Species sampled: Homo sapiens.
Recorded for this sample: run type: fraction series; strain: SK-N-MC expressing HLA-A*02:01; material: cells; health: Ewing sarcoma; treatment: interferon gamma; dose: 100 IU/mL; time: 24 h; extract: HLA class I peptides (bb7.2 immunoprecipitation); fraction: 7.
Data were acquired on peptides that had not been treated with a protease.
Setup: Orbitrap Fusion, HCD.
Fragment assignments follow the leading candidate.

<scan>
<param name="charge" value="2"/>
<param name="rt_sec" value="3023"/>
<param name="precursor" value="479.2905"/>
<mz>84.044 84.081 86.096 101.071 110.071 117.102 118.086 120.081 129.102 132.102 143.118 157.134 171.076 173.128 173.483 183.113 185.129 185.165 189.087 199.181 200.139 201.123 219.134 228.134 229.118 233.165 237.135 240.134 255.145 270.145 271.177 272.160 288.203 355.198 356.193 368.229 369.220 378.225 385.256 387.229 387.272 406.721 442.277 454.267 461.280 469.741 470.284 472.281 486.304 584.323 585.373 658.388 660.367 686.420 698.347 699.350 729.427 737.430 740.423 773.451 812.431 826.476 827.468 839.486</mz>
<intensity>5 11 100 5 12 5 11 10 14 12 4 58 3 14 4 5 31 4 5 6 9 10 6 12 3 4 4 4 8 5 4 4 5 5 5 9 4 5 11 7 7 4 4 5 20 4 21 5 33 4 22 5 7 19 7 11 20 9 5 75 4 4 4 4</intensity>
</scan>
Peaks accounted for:
immonium L/I	86.096
y(1)	132.102
a(2)	157.134
internal ST-H2O	171.076
internal LS-CO	173.128
internal LS-H2O	183.113
b(2)	185.129
internal ST	189.087
internal LS	201.123
y(2)-NH3	271.177
b(3)	272.160
y(2)	288.203
b(4)-H2O	355.198
y(3)-NH3	368.229
y(7)-H2O(2+)	378.225
y(3)	385.256
y(7)(2+)	387.229
b(5)-H2O	454.267
precursor-H2O(2+)	470.284
b(5)	472.281
y(4)	486.304
y(5)	585.373
y(6)	686.420
y(7)	773.451
b(8)	826.476
Peptide: ALSTVTPRI (confidence 99%)
PTMs: none
Error: +1.0 ppm
Backbone bonds with an ion: 7 of 8
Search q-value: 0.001
Source protein: ATPase family gene 2 protein homolog A (AFG2A, Q8NB90)
Position in protein: 865-873
Residues whose order the peaks leave open: A1-L2